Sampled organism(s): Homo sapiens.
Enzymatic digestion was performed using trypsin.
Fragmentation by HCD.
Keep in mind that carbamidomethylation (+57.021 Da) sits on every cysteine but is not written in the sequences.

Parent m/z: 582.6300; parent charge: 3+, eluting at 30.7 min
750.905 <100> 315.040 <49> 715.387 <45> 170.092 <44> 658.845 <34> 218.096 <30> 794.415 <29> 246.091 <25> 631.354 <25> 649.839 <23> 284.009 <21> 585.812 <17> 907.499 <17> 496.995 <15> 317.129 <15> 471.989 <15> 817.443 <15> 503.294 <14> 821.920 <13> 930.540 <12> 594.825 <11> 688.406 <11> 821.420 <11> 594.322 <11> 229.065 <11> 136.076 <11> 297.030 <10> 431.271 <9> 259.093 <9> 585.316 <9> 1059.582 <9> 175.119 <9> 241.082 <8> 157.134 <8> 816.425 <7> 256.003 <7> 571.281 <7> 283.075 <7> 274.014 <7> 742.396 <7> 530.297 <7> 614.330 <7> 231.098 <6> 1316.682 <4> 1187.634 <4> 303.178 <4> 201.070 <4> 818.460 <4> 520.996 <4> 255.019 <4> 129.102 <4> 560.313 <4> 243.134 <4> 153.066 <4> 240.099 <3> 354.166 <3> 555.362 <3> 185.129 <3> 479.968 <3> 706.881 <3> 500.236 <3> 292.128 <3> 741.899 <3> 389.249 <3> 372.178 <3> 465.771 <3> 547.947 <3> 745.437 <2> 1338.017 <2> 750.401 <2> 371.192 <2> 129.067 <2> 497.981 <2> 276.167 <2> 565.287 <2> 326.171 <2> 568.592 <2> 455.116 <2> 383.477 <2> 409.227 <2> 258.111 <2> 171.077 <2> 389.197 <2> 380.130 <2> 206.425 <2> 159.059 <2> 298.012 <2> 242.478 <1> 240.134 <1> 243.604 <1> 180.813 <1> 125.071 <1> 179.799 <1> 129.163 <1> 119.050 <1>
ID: NMAIQ[+0.9840]QELEKEKQR (confidence 90%)
Modifications: deamidation on Q5
Monoisotopic mass: 1744.8778 Da
Error: -5.5 ppm
Cleavages seen: 13 of 13
Order taken from the database: none
Assignments:
internal AI-CO 157.13
y1 175.12
internal AI 185.13
a2 218.10
b2-NH3 229.07
internal IQ[+0.9840] 243.13
b2 246.09
y2 303.18
b3 317.13
internal ELE-H2O 354.17
internal IQ[+0.9840]Q 371.19
internal ELE 372.18
y6^2+ 409.23
y3 431.27
y7^2+ 465.77
internal IQ[+0.9840]QE 500.24
y8^2+ 530.30
y4 560.31
y9-H2O^2+ 585.32
y9-NH3^2+ 585.81
y9^2+ 594.32
y9^2+ iso1 594.83
y10-H2O^2+ 649.84
y10^2+ 658.85
y5 688.41
y11-NH3^2+ 706.88
y11^2+ 715.39
y12-H2O^2+ 741.90
y12-NH3^2+ 742.40
y12^2+ 750.91
y13^2+ 816.43
y6 817.44
y7 930.54
y8 1059.58
y9 1187.63
y10 1316.68